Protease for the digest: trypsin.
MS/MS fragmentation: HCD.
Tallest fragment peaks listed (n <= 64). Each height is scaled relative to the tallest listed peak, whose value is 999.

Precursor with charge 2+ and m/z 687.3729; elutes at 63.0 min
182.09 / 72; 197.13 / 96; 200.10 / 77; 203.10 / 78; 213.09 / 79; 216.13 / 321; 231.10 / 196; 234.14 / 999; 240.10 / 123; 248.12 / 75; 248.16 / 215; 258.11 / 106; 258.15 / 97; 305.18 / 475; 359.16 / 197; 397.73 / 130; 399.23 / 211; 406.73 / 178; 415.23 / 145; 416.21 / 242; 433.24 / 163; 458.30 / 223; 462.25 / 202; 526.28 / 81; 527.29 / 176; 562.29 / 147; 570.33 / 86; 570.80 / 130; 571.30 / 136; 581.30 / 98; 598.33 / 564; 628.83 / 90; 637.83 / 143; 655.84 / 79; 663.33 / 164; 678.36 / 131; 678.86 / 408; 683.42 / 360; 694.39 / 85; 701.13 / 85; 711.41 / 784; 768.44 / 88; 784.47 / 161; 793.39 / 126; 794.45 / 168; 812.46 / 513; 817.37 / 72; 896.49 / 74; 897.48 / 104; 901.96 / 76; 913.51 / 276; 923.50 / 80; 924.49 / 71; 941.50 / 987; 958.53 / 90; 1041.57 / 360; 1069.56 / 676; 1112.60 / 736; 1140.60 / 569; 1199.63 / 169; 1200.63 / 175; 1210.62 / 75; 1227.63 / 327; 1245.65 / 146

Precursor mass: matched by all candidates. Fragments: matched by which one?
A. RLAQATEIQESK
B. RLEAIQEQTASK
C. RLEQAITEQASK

Candidate C, RLEQAITEQASK. The b and y ions that match come to 4 for A, 9 for B and 16 for C.

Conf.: 0.99
What each peak is: 200.10 is int(QA) | 203.10 is int(TE-CO) | 213.09 is int(TE-H2O) | 216.13 is y2-H2O | 231.10 is int(TE) | 234.14 is y2 | 240.10 is int(EQ-H2O) | 258.11 is int(EQ) | 305.18 is y3 | 359.16 is int(TEQ) | 397.73 is b7-H2O^2 | 399.23 is b3 | 406.73 is b7^2 | 415.23 is y4-H2O | 416.21 is y4-NH3 | 433.24 is y4 | 462.25 is b8-H2O^2 | 526.28 is b9-H2O^2 | 527.29 is b4 | 562.29 is y5 | 570.33 is a5 | 570.80 is b10^2 | 571.30 is b10^2 M+1 | 581.30 is b5-NH3 | 598.33 is b5 | 663.33 is y6 | 678.36 is prec-H2O^2 | 678.86 is prec-NH3^2 | 683.42 is a6 | 694.39 is b6-NH3 | 711.41 is b6 | 784.47 is a7 | 794.45 is b7-H2O | 812.46 is b7 | 913.51 is a8 | 923.50 is b8-H2O | 924.49 is b8-NH3 | 941.50 is b8 | 1041.57 is a9 | 1069.56 is b9 | 1112.60 is a10 | 1140.60 is b10 | 1199.63 is y11-H2O | 1200.63 is y11-H2O M+1 | 1210.62 is b11-NH3 | 1227.63 is b11